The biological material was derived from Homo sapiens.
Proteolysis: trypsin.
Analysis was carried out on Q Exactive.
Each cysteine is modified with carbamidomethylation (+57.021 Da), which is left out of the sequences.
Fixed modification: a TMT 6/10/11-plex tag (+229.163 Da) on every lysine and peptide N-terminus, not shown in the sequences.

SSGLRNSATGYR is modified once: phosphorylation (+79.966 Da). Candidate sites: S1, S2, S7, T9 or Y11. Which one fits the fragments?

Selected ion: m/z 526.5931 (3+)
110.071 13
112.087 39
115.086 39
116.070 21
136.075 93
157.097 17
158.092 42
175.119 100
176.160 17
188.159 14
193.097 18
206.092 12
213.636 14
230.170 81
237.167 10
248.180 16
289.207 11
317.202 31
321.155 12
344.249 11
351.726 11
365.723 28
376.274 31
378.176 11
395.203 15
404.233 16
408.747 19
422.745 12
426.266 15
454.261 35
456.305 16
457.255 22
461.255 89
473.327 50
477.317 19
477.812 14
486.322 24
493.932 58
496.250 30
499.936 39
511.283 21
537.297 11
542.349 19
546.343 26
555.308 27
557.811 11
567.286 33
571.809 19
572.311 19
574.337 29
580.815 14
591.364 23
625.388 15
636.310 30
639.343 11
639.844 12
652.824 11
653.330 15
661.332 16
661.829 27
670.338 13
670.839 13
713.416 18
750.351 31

Compatible with y4 at 496.250 and y5 at 567.286: S7. Not compatible: T9. The evidence from y3 at 395.203, y4 at 496.250 and y5 at 567.286 fits S7 and not Y11. S7 accounts for b5^2 at 365.723, b3 at 461.255 and b4 at 574.337, which S2 cannot do. S7 carries the modification: SSGLRNS[+79.9663]ATGYR.

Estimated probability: 0.99
Marked peaks: immonium R-NH3 = 112.087 | immonium Y = 136.075 | y1-NH3 = 158.092 | y1 = 175.119 | intact tag = 230.170 | a1 = 289.207 | b1 = 317.202 | y2-NH3 = 321.155 | b5^2 = 365.723 | y3-NH3 = 378.176 | y3 = 395.203 | b2 = 404.233 | b6^2 = 422.745 | b7-H3PO4^2 = 457.255 | b3 = 461.255 | precursor-H3PO4^3 = 493.932 | y4 = 496.250 | a4 = 546.343 | y5 = 567.286 | b10-H3PO4^2 = 571.809 | b10-H3PO4^2 13C = 572.311 | b4 = 574.337 | y6-H3PO4 = 636.310 | b5-NH3 = 713.416 | y7-H3PO4 = 750.351